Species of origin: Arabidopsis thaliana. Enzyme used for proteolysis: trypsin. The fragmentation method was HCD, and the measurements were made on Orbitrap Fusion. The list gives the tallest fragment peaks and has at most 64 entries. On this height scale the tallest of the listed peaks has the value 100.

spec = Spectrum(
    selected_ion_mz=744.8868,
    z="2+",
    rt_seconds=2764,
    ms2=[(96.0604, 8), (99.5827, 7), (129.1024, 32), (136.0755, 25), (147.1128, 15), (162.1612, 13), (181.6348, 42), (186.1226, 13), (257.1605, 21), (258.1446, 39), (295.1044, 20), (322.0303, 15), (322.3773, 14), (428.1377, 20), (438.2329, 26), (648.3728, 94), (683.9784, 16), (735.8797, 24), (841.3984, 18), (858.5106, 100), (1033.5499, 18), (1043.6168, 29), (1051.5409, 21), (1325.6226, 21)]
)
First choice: ESNDGKPLPLYQK
P(correct): 90%
Also possible: none
PTMs: none; Molecular formula: C66H105N17O22; Calculated monoisotopic mass: 1487.7620 Da; Mass error: -2.0 ppm; Matched intensity: 79%; Backbone bonds with an ion: 5 of 12; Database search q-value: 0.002; Observed mass: 1487.759 Da; Specificity: one end was not made by the enzyme; Order not fixed by the main ion series: E1-D4, G5-K6, P7-L8, P9-L10, Y11-Q12
Peaks accounted for: 147.1128 y1 +K, 438.2329 y3 +YQ, 648.3728 y5 +PL, 858.5106 y7 +PL, 1043.6168 y9 +GK, 841.3984 b8, 1051.5409 b10 +PL, 129.1024 y1-H2O, 257.1605 y2-H2O, 258.1446 y2-NH3, 428.1377 b4-H2O, 1033.5499 b10-H2O, 1325.6226 b12-NH3, 735.8797 prec-H2O(2+), 186.1226 GK internal, 136.0755 imm. Y